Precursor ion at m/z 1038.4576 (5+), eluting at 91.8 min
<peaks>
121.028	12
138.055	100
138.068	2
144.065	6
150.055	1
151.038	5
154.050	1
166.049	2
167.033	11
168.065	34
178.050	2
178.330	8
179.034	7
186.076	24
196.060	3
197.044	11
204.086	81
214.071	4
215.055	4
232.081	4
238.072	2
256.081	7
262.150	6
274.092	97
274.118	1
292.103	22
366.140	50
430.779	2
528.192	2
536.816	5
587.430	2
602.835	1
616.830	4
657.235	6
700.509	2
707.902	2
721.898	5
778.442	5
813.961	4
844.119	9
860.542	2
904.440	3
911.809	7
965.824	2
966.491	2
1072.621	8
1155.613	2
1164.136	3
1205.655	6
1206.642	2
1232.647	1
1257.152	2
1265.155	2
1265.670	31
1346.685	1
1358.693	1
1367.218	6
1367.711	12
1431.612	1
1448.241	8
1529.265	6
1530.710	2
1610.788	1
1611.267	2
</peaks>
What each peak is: y2 +SR 262.150, b1 +[+229.1629]-K[+229.1629] 587.430, b2 +L 700.509, b3 +C[+57.0215] 860.542, b3(2+) 430.779, b5 +PD 1072.621, b5(2+) 536.816, b6 +C[+57.0215] 1232.647, b6(2+) 616.830, b8(2+) +PL 721.898, b9(2+) +L 778.442, b10(2+) +A 813.961, ox HexNAc fragment 138.055, ox HexNAc fragment 144.065, ox HexNAc-2H2O 168.065, ox HexNAc-H2O 186.076, ox HexNAc 204.086, ox NeuAc-H2O 274.092, ox NeuAc 292.103, ox HexHexNAc 366.140, ox Hex2HexNAc 528.192, ox HexHexNAcNeuAc 657.235, Y1(3+) 844.119, Y2(3+) 911.809, Y3(3+) 965.824, Y0(2+) 1164.136, Y1(2+) 1265.670, Y2(2+) 1367.218, Y3(2+) 1448.241, Y4(2+) 1529.265, Y2(2+)+i 1367.711
Best candidate: [+229.1629]-K[+229.1629]LC[+57.0215]PDC[+57.0215]PLLAPLN[+2861.0001]DSR
How sure: fairly high
Modifications: a TMT 6/10/11-plex tag on the N-terminus, a TMT 6/10/11-plex tag on K1, carbamidomethylation on C3, carbamidomethylation on C6 and an N-glycan of composition HexNAc5Hex6NeuAc3 on N13 | Elemental formula: C204[13C]8H349N33[15N]2O108S2 | Organism: Bos taurus

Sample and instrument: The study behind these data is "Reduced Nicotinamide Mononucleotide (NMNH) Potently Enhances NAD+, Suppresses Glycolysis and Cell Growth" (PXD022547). Species sampled: Homo sapiens. Proteins were proteolysed with trypsin. How were the spectra acquired? On Orbitrap Fusion Lumos, using HCD.